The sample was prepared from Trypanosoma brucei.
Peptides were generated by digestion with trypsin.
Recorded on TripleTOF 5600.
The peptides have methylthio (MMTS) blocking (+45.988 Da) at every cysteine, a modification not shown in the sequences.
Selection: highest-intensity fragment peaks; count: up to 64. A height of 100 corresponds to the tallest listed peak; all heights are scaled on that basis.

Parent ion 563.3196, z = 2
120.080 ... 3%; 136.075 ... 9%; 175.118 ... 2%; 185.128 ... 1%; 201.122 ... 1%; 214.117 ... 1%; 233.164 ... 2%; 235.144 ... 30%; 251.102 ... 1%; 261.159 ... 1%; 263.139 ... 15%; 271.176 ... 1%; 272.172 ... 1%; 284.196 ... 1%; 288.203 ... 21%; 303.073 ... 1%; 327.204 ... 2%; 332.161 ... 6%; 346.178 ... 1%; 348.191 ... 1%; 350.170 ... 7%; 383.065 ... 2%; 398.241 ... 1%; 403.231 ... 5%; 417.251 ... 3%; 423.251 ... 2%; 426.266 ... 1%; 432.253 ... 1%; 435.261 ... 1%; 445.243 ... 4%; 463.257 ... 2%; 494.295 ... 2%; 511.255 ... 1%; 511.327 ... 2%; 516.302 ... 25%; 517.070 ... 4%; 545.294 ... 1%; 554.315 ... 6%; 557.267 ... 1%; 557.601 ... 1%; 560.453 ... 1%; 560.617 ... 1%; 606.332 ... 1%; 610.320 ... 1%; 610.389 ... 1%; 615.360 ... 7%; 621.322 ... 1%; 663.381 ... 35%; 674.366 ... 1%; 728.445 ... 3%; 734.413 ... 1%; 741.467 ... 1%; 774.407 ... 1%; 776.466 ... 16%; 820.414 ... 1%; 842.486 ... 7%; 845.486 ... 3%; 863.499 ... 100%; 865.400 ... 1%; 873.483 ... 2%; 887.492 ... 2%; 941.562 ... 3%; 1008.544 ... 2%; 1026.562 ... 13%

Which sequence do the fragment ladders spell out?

The precursor at m/z 563.3196 with charge 2+ has a neutral mass of 1124.625 Da.

The y series is read from the C-terminus and starts from water plus a proton (19.018):
y1 175.118: +156.100 = R
y2 288.203: +113.085 = L/I
y3 403.231: +115.028 = D
y5 663.381: +260.150 = a gap that could be F + L/I
y6 776.466: +113.085 = L/I
y7 863.499: +87.033 = S
y8 1026.562: +163.063 = Y
Taking the last y ion from MH+ leaves 99.07 = V

Stepping through the b ions from the N-terminus, beginning from a proton (1.007):
b2 263.139: +262.132 = a gap that could be V + Y
b3 350.170: +87.031 = S
b4 463.257: +113.087 = L/I
b5 610.320: +147.063 = F

b 610.320 plus y 403.231 differs from the neutral mass plus two protons by 113.09 = L/I

Calculated mass 1124.623 Da; matched peptide VYSLFIDLR. Telling L from I takes more than these masses.

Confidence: very strong
Annotation: 175.118: y1, 288.203: y2, 403.231: y3, 663.381: y5, 776.466: y6, 863.499: y7, 432.253: y7^2, 1026.562: y8, 263.139: b2, 350.170: b3, 463.257: b4, 610.320: b5, 271.176: y2-NH3, 845.486: y7-H2O, 423.251: y7-H2O^2, 1008.544: y8-H2O, 332.161: b3-H2O, 445.243: b4-H2O, 820.414: b7-H2O, 235.144: a2, 435.261: a4, 554.315: parent-H2O^2, 201.122: int(SL), 233.164: int(LF-CO), 251.102: int(YS), 261.159: int(LF), 348.191: int(SLF), 511.255: int(YSLF), 120.080: imm(F), 136.075: imm(Y)